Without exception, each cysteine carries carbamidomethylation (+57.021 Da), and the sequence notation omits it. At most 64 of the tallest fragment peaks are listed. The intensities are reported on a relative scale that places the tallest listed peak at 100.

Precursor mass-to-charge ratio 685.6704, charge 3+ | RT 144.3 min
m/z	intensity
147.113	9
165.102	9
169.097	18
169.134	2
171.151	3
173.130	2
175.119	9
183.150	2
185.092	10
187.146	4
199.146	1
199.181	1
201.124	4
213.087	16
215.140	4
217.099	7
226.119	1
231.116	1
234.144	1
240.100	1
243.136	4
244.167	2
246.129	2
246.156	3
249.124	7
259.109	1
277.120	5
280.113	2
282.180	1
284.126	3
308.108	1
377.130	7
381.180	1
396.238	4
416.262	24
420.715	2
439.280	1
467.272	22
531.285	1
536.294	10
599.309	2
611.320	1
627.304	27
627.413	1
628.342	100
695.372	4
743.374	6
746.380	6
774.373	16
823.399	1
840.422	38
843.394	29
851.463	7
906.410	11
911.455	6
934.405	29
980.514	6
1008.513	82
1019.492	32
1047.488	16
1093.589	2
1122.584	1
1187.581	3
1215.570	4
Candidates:
1. RAPAACFCIPAPDPDAVAR - 0.99
Modified residues: only the fixed ones | Elemental formula: C88H139N27O26S2 | Monoisotopic mass: 2053.9826 Da | Matched intensity: 78% | Bond coverage: 14 of 18 | From protein: Envoplakin (EVPL, Q92817) | Residues: 459-477 | Organism: Homo sapiens | Observed mass: 2053.989 Da
Ions assigned:
| m/z | ion |
|---|---|
| 169.097 | internal AP |
| 175.119 | y1 |
| 185.092 | internal PD-CO |
| 213.087 | internal PD |
| 246.156 | y2 |
| 280.113 | internal CF-CO |
| 282.180 | internal IPA |
| 284.126 | internal APD |
| 308.108 | internal CF |
| 381.180 | internal PAPD |
| 396.238 | b4 |
| 416.262 | y4 |
| 420.715 | y8^2 |
| 439.280 | a5 |
| 467.272 | b5 |
| 531.285 | y5 |
| 599.309 | a6 |
| 611.320 | y6-NH3 |
| 627.304 | b6 |
| 628.342 | y6 |
| 743.374 | y7 |
| 746.380 | a7 |
| 774.373 | b7 |
| 823.399 | y8-NH3 |
| 840.422 | y8 |
| 906.410 | a8 |
| 911.455 | y9 |
| 934.405 | b8 |
| 1008.513 | y10 |
| 1019.492 | a9 |
| 1047.488 | b9 |
| 1187.581 | a11 |
| 1215.570 | b11 |

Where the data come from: The biological material was derived from Homo sapiens. The sample: material: cell line; strain: CAOV3. The protein sample was treated with trypsin for digestion. Fragmented using HCD.